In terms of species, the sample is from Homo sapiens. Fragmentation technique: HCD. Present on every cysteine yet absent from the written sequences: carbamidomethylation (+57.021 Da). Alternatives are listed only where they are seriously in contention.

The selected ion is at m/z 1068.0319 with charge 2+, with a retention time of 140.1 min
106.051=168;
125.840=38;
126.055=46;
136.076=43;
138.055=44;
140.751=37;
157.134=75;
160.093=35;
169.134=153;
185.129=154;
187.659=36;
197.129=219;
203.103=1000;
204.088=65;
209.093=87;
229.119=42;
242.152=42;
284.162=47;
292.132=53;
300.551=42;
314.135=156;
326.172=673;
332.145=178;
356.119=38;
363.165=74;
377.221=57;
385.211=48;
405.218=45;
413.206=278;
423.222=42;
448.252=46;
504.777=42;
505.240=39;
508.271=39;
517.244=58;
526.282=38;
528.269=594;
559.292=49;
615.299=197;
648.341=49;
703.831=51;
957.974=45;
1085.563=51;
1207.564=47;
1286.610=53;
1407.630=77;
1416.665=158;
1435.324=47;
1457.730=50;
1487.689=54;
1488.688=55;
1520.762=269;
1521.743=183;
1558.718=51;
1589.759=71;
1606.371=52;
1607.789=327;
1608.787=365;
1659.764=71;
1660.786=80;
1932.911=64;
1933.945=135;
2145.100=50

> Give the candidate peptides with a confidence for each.
AIGYATAADCGRTVLSPVEPS
ID confidence: 0.99

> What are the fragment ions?
106.051 y1
136.076 immonium Y
157.134 a2
169.134 internal PV-CO
185.129 b2
197.129 internal PV
203.103 y2
229.119 internal VE
242.152 b3
284.162 internal SPV
292.132 internal GYA
314.135 y3-H2O
326.172 internal PVE
332.145 y3
377.221 a4
405.218 b4
413.206 y4-H2O
528.269 y5
559.292 b6-H2O
615.299 y6
648.341 b7
957.974 b19-H2O^2+
1207.564 b12
1416.665 y13
1487.689 y14
1488.688 y14 isotope
1520.762 b15
1589.759 b16-H2O
1607.789 b16
1608.787 b16 isotope
1932.911 b19

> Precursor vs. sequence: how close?
The m/z should be 1068.0255 in theory, so the error is +6.0 ppm.

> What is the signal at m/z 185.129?
m/z 185.129 is due to b2, that is, the first 2 residues (AI), charge 1+.

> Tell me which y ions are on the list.
y1, y2, y3, y5, y6, y13 and y14.

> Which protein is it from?
IgGFc-binding protein (FCGBP, Q9Y6R7), residues 423 to 443.